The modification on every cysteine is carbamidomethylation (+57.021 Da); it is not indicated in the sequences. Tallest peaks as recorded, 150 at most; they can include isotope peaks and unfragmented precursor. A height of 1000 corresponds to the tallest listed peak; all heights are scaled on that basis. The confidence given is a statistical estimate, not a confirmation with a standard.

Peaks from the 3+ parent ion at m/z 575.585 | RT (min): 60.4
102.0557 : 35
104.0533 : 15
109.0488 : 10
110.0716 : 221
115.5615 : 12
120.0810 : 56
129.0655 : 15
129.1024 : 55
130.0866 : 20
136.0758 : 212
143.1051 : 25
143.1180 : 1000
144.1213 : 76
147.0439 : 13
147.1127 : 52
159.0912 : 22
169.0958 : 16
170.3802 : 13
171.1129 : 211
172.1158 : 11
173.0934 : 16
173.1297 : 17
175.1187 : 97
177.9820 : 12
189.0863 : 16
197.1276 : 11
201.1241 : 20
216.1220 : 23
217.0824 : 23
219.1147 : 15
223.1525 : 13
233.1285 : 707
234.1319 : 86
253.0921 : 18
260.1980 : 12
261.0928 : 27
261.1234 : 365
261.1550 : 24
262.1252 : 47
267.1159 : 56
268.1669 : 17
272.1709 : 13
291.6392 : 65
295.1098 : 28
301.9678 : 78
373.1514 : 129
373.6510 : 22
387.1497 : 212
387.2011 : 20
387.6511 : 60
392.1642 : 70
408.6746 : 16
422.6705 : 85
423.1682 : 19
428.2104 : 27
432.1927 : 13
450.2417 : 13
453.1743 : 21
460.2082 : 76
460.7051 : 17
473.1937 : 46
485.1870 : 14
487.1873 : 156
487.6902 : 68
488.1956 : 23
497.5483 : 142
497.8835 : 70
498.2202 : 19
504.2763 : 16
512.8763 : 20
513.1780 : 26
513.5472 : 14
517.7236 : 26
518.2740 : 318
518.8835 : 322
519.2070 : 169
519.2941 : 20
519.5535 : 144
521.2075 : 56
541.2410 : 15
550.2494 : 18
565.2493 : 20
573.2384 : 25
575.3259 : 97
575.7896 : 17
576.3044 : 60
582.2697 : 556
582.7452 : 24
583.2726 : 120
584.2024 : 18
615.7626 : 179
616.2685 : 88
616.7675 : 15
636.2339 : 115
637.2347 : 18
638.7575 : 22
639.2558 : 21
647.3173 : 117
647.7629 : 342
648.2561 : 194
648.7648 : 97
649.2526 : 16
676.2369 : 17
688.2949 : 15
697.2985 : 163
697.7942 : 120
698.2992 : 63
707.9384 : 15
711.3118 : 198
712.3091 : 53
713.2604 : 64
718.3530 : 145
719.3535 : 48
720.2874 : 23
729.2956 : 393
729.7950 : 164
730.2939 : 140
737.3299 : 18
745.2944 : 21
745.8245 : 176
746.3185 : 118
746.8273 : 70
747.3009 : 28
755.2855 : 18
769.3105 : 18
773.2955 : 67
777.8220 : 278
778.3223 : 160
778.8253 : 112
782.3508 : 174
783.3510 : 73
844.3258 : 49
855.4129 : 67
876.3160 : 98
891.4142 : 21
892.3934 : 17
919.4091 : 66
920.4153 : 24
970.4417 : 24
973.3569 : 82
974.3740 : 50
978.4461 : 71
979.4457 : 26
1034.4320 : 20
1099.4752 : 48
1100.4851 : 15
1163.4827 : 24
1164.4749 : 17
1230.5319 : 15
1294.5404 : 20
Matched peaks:
y1 175.1187
y4 582.2697
y4^2 291.6392
y5 711.3118
y6 782.3508
y7 919.4091
y7^2 460.2082
y8 1034.4320
y8^2 517.7236
y9 1163.4827
y10^2 647.7629
y11^2 729.2956
y12^2 777.8220
y12^3 518.8835
b2 171.1129
b3 268.1669
y4-CH4SO 518.2740
y4-NH3 565.2493
y5-CH4SO 647.3173
y6-CH4SO 718.3530
y7-CH4SO 855.4129
y7-CH4SO^2 428.2104
y8-CH4SO 970.4417
y9-CH4SO 1099.4752
y9-H2O^2 573.2384
y10-CH4SO^2 615.7626
y10-H2O^2 638.7575
y11-CH4SO^2 697.2985
y11-H2O^2 720.2874
y12-CH4SO^2 745.8245
y12-NH3^2 769.3105
a2 143.1180
int. PY-CO 233.1285
int. DH 253.0921
int. ME 261.0928
int. PY 261.1234
int. YM-CO 267.1159
int. YM 295.1098
int. PYM 392.1642
int. EDHA 453.1743
int. MEDH 513.1780
int. PYME 521.2075
int. PYMED 636.2339
int. PYMEDH 773.2955
imm(E) 102.0557
imm(M) 104.0533
imm(H) 110.0716
imm(Y) 136.0758
a2+i 144.1213
b2+i 172.1158
int. PY-CO+i 234.1319
int. PY+i 262.1252
y4+i 583.2726
y10-CH4SO^2+i 616.2685
y10-CH4SO^2+2i 616.7675
int. PYMED+i 637.2347
y10-H2O^2+i 639.2558
y11-CH4SO^2+i 697.7942
y11-CH4SO^2+2i 698.2992
y5+i 712.3091
y6-CH4SO+i 719.3535
y11^2+i 729.7950
y11^2+2i 730.2939
y12^2+i 778.3223
y12^2+2i 778.8253
y6+i 783.3510
y7+i 920.4153
y9-CH4SO+i 1100.4851
Hits:
1. GLPYMEDHAEPYM[+15.9949]R, near certain, 99%
Formula: C75H109N19O24S2
Calculated monoisotopic mass: 1723.7334 Da
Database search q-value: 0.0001
Residues whose order the peaks leave open: G1-L2, P11-M13

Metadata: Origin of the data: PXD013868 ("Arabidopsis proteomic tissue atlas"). The biological material was derived from Arabidopsis thaliana. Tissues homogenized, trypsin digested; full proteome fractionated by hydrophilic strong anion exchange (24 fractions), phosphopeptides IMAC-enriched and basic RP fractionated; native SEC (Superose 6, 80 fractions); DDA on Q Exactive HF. Digestion enzyme: trypsin. Fragmentation was carried out by HCD, with Q Exactive HF as the instrument.